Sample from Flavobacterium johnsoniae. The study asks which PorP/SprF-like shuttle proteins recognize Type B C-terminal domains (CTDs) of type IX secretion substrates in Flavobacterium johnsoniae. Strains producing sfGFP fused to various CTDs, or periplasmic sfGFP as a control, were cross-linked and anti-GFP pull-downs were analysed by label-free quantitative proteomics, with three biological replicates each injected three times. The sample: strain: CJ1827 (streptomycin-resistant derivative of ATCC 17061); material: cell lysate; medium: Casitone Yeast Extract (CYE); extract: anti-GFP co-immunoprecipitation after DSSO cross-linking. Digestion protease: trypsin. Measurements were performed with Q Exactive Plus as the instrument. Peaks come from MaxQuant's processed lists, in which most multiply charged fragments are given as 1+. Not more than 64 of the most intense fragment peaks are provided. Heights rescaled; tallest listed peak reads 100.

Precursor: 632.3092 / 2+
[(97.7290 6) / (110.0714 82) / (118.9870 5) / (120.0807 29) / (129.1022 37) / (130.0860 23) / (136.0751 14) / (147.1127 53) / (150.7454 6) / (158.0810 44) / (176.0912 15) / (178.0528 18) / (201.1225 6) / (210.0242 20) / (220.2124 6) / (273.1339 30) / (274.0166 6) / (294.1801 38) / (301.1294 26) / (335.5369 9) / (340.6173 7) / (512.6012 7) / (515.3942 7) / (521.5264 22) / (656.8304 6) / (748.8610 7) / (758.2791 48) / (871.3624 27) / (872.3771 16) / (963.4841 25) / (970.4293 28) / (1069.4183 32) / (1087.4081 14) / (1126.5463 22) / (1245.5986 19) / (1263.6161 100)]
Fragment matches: y1 (147.1127), y2 (294.1801), y8 (963.4841), y9 (1126.5463), b2 (301.1294), b6 (758.2791), b7 (871.3624), b8 (970.4293), y1-H2O (129.1022), y1-NH3 (130.0860), a2 (273.1339), imm. H (110.0714), imm. F (120.0807), imm. Y (136.0751)
Leading candidate: HYNNNDIVFK
Reliability: very high
Calculated mass: 1262.6044 Da
Share of listed intensity explained: 56%
Species: Flavobacterium johnsoniae
Neutral mass: 1262.604 Da